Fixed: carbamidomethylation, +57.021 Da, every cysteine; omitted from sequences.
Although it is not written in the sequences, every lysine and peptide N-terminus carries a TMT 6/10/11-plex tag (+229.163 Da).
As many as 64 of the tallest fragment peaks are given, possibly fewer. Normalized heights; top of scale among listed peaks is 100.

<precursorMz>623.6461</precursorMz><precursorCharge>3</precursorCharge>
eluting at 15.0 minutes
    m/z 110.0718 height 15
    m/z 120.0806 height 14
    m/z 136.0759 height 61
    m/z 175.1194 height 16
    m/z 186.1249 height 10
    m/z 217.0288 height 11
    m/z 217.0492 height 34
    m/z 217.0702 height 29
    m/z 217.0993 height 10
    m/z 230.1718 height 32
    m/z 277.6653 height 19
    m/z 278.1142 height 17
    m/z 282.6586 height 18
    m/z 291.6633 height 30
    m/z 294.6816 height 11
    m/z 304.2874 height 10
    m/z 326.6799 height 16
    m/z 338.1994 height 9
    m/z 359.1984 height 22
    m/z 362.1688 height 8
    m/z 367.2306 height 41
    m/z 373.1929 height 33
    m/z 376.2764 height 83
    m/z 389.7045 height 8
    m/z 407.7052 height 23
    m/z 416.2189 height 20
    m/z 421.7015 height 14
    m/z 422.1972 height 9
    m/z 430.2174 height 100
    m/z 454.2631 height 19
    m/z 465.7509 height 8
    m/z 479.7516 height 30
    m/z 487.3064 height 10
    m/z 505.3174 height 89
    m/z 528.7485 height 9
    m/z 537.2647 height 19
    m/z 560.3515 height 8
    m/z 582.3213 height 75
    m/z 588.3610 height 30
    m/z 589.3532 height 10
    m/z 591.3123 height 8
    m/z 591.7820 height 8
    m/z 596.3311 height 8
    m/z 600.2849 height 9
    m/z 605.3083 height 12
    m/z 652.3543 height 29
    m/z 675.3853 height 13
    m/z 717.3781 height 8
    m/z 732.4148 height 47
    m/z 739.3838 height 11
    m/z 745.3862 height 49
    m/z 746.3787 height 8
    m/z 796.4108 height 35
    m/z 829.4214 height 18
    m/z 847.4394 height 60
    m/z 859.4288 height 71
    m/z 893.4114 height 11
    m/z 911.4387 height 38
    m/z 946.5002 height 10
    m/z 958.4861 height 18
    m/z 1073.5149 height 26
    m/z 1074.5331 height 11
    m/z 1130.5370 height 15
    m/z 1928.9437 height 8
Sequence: HSQYNVDGSM(+15.99)EK (99%)
Molecular formula: C73[13C]8H127N19[15N]2O27S
Precursor error: +1.3 ppm
Explained intensity: 75%
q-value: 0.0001
Observed mass: 1867.916 Da
Residues whose order the peaks leave open: none
Labelled peaks:
y1 +K: 376.28
y2 +E: 505.32
y3 +M(+15.99): 652.35
y3^2: 326.68
y4 +S: 739.38
y5 +G: 796.41
y6 +D: 911.44
b1 +H: 367.23
b2 +S: 454.26
b3 +Q: 582.32
b3^2: 291.66
b4 +Y: 745.39
b4^2: 373.19
b5 +N: 859.43
b5^2: 430.22
b6 +V: 958.49
b6^2: 479.75
b7 +D: 1073.51
b7^2: 537.26
b8 +G: 1130.54
y2-H2O: 487.31
y3-CH4SO^2: 294.68
y4-CH4SO: 675.39
y5-CH4SO: 732.41
y5-H2O^2: 389.70
y6-CH4SO: 847.44
y6-H2O: 893.41
y7-CH4SO: 946.50
b3-H2O^2: 282.66
b5-NH3^2: 421.70
b7-NH3^2: 528.75
b9-H2O^2: 600.28
internal YN: 278.11
imm. H: 110.07
imm. Y: 136.08
tag ion: 230.17

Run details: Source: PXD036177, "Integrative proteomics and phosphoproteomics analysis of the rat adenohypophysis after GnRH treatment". organism=Rattus norvegicus. Recorded for this sample: material: adenohypophysis; multiplexed conditions: negative control and GnRH (gonadorelin) treated. The enzyme used for digestion was trypsin. Data were collected with HCD fragmentation on Q Exactive HF.